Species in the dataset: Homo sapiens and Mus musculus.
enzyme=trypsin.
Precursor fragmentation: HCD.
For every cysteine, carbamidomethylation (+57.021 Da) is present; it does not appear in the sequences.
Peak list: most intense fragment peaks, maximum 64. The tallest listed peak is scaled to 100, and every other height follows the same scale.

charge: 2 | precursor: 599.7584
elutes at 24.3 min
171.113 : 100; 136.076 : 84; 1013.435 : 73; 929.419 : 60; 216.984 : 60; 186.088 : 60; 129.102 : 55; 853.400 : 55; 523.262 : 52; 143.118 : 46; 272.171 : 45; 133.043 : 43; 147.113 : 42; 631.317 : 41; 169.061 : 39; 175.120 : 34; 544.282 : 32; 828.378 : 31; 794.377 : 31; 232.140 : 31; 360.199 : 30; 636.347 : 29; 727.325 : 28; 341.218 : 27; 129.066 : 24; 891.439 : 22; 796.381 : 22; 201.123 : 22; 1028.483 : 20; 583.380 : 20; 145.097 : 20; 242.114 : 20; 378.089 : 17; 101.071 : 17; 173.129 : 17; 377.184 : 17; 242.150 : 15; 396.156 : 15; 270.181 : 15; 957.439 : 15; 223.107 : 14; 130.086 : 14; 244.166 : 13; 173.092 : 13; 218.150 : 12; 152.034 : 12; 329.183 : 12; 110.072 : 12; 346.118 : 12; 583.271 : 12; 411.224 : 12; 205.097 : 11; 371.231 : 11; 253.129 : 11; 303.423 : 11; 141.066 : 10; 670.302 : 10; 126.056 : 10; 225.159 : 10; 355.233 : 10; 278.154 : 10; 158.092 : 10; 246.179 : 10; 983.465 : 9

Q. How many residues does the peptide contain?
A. It contains 10 residues.

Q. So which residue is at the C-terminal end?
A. R (arginine).

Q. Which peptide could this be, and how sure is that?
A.
1. GQCGCLYQGR: 99%

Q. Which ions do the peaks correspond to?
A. 101.07 is imm(Q); 133.04 is imm(C(cam)); 136.08 is imm(Y); 158.09 is a2; 169.06 is b2-NH3; 175.12 is y1; 186.09 is b2; 232.14 is y2; 346.12 is b3; 360.20 is y3; 378.09 is internal-CGC; 523.26 is y4; 636.35 is y5; 796.38 is y6; 853.40 is y7; 1013.44 is y8

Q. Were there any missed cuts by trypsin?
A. Missed cleavages: none.

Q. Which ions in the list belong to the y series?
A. y1, y2, y3, y4, y5, y6, y7 and y8.